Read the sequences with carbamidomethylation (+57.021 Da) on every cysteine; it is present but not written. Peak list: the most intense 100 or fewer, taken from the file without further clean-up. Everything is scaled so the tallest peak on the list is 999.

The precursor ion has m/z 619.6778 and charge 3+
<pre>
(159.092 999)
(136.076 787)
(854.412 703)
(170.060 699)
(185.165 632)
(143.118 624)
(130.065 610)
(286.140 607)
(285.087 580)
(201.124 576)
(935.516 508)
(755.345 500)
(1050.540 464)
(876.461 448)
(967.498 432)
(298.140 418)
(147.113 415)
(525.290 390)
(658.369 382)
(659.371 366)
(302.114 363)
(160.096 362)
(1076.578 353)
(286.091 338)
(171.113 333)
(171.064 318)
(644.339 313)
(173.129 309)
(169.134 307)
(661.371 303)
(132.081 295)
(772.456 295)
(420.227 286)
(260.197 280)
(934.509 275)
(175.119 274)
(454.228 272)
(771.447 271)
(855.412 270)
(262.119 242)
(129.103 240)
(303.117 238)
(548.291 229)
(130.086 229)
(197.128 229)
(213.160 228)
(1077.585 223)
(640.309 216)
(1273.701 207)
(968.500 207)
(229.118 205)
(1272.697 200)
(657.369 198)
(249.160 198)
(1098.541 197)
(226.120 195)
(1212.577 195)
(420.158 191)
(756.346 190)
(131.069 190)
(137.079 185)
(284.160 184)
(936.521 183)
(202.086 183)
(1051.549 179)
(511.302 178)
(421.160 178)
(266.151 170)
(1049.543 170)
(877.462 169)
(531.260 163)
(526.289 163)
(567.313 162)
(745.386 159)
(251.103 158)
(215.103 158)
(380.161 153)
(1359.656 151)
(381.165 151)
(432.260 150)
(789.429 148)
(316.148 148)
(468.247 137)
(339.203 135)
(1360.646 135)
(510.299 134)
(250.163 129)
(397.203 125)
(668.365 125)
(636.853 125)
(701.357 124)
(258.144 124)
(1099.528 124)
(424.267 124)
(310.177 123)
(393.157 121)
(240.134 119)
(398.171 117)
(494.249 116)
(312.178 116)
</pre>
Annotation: y1 +K = 147.113, y2 +L = 260.197, y3 +C = 420.227, y4 +Q = 548.291, y5 +L = 661.371, y6 +Q = 789.429, y7 +S = 876.461, y9 +SL = 1076.578, y11 +PV = 1272.697, y11++ = 636.853, b2 +AV = 171.113, b3 +D = 286.140, y1-H2O = 129.103, y1-NH3 = 130.086, y4-NH3 = 531.260, y5-NH3 = 644.339, b5-H2O = 468.247, b6-H2O = 567.313, a2 = 143.118, a3 = 258.144, SVP-H2O internal = 266.151, SVP internal = 284.160, DLS-H2O internal = 298.140, DLS internal = 316.148, y7 M+1 = 877.462, y9 M+1 = 1077.585, y11 M+1 = 1273.701
Proposed peptides: {"AVDLSVPVSLSQLQCLK": "very strong"}
PTMs: only the fixed ones; Mass error: +2.1 ppm; Explained intensity: 27%; Bonds covered: 11 of 16; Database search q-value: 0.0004; Neutral mass: 1856.012 Da

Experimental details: enzyme=trypsin. Note that fragmentation was by HCD.